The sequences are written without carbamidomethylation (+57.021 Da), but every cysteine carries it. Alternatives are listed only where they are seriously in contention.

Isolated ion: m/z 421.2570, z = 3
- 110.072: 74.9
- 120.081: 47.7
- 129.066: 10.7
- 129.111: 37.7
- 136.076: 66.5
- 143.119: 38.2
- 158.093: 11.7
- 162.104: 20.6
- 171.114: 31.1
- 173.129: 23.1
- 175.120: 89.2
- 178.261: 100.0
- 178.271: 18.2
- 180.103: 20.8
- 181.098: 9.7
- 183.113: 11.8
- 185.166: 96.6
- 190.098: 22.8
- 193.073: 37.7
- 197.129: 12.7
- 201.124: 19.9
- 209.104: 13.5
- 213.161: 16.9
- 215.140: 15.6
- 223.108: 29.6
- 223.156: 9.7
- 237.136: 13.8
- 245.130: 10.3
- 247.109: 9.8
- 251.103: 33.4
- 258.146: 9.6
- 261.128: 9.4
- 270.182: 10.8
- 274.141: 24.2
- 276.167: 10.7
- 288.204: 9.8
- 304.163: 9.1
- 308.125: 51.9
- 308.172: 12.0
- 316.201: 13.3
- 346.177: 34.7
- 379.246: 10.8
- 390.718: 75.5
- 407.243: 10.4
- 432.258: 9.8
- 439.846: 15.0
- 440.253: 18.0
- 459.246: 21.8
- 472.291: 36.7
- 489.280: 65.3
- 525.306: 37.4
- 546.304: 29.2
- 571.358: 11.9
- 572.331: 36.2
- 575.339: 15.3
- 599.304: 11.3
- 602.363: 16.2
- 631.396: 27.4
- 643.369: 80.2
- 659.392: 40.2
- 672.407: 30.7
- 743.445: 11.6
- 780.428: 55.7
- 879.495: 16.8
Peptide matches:
1. LVGIVHAIFHR | almost certain, 99%
Modifications: none; Molecular formula: C60H96N18O12; Calculated monoisotopic mass: 1260.7455 Da; Precursor error: +2.9 ppm; Bond coverage: 8 of 10; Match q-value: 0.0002; Source protein: Probable acetyltransferase protein (RHE_CH02319, Q2K7T7); Position in protein: 62-72; Species: Rhizobium etli; Order not shown by the fragments: L1-V2, F9-H10
Peak identities: 110.072: immonium H, 120.081: immonium F, 158.093: y1-NH3, 175.120: y1, 185.166: a2, 213.161: b2, 270.182: b3, 308.172: internal VHA, 390.718: y6++, 407.243: internal GIVH, 440.253: y7++, 459.246: y3, 525.306: y9++, 572.331: y4, 643.369: y5, 780.428: y6, 879.495: y7

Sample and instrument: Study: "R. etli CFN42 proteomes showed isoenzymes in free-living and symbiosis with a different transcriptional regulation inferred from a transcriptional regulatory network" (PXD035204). The sample was sourced from Rhizobium etli CFN 42. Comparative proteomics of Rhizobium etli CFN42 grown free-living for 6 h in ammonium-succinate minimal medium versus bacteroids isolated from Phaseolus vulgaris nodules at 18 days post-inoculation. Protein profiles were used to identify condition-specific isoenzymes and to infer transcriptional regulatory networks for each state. Sample conditions: strain: CFN42; material: bacteroids from root nodules; setting: symbiosis with Phaseolus vulgaris; time: 18 days post-inoculation. For digestion, trypsin was used. Acquired on LTQ with HCD.